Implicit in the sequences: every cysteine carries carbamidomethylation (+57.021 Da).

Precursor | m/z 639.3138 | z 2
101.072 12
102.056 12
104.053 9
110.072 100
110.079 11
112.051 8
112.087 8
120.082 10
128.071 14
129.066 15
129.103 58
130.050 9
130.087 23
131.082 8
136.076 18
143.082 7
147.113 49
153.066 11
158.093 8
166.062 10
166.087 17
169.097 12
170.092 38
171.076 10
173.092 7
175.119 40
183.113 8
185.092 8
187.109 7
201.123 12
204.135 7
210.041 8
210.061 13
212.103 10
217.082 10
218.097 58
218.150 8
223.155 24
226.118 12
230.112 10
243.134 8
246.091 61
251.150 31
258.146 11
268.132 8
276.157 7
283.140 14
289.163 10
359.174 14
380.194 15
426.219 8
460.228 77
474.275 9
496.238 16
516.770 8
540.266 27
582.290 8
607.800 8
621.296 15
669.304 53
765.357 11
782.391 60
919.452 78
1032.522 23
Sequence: NMIHIENHNR
Certainty: near certain
PTMs: none; Monoisotopic mass: 1276.6095 Da; Precursor error: +2.8 ppm; Explained intensity: 59%; From protein: Cathepsin L-like (cpl-1, O45734); Location: 58-67; Protein's organism: Caenorhabditis elegans; Observed mass: 1276.613 Da
Interpreted peaks:
- Imm-E, 102.056
- Imm-M, 104.053
- Imm-H, 110.072
- Imm-R-NH3, 112.087
- y1-NH3, 158.093
- y1, 175.119
- a2, 218.097
- internal-IH-CO, 223.155
- internal-IE, 243.134
- b2, 246.091
- internal-IH, 251.150
- y2, 289.163
- b3, 359.174
- internal-HIE, 380.194
- y3, 426.219
- y7++, 460.228
- b4, 496.238
- y8++, 516.770
- y4, 540.266
- y9++, 582.290
- y5, 669.304
- y6-NH3, 765.357
- y6, 782.391
- y7, 919.452
- y8, 1032.522

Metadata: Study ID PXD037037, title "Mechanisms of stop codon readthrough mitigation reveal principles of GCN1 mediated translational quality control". The study covers Caenorhabditis elegans and Homo sapiens. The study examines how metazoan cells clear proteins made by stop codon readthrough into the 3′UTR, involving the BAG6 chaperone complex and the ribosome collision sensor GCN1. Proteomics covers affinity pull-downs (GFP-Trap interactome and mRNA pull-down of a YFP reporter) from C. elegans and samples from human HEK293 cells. Digestion: trypsin. Fragmentation was carried out by HCD, with Q Exactive HF as the instrument.